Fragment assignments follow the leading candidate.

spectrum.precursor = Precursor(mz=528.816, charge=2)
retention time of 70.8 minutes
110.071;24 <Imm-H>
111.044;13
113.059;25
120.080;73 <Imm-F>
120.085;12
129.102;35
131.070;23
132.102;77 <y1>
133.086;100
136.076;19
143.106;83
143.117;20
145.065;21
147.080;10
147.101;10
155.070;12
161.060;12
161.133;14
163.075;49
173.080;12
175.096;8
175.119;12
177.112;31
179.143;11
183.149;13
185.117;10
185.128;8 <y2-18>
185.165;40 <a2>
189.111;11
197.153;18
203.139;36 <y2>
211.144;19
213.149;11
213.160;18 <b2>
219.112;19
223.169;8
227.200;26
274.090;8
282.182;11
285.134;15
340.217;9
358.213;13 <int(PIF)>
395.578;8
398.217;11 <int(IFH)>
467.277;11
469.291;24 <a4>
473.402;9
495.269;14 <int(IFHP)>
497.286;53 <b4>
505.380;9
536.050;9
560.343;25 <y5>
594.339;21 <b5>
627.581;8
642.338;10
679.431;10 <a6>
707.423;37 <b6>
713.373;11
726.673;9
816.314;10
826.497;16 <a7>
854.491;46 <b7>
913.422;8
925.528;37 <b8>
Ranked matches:
* VIFHPIFAL, probability 0.99
Mods: none | Elemental formula: C55H81N11O10 | Backbone bonds with an ion: 6 of 8 | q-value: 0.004 | Protein: Lissencephaly-1 homolog (Lis-1, Q7KNS3) | Order not fixed by the main ion series: V1-I2, F3-H4

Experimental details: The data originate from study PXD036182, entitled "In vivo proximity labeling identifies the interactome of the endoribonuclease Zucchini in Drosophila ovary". Sample species: Drosophila melanogaster. The enzyme used for digestion was trypsin. The fragmentation method was HCD, and the measurements were made on Orbitrap Eclipse.